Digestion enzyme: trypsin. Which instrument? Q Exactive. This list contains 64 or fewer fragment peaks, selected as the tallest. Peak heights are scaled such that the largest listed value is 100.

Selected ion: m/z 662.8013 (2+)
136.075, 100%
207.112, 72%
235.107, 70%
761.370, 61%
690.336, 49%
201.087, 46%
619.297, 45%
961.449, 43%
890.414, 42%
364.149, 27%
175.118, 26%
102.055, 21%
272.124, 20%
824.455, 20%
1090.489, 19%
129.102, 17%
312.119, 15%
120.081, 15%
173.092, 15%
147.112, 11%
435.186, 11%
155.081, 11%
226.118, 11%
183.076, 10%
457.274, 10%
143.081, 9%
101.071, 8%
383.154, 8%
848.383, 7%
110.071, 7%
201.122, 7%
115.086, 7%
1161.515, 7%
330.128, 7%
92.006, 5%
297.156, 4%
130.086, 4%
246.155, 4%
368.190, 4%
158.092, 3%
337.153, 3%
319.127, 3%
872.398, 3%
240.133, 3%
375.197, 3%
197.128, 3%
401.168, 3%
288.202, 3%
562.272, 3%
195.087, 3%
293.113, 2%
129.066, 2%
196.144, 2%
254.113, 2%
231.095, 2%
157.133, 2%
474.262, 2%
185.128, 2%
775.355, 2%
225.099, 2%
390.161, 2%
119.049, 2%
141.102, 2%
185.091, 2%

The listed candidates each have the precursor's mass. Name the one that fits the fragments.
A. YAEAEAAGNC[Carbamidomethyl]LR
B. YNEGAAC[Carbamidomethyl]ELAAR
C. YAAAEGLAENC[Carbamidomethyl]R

YAEAEAAGNC[Carbamidomethyl]LR (A). The b and y ion matches total 12 for A, 3 for B and 4 for C.

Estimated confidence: 99%
Fragment matches: 136.075 imm. Y, 207.112 a2, 235.107 b2, 761.370 y7, 690.336 y6, 201.087 AE internal, 619.297 y5, 961.449 y9, 890.414 y8, 364.149 b3, 175.118 y1, 102.055 imm. E, 272.124 AEA internal, 1090.489 y10, 312.119 EAE-18 internal, 173.092 AE-28 internal, 435.186 b4, 183.076 AE-18 internal, 143.081 AA internal, 101.071 AG-28 internal, 115.086 AA-28 internal, 330.128 EAE internal, 158.092 y1-17, 337.153 y6-17^2+, 872.398 y8-18, 401.168 AEAE internal, 288.202 y2, 562.272 y4, 129.066 AG internal, 254.113 AEA-18 internal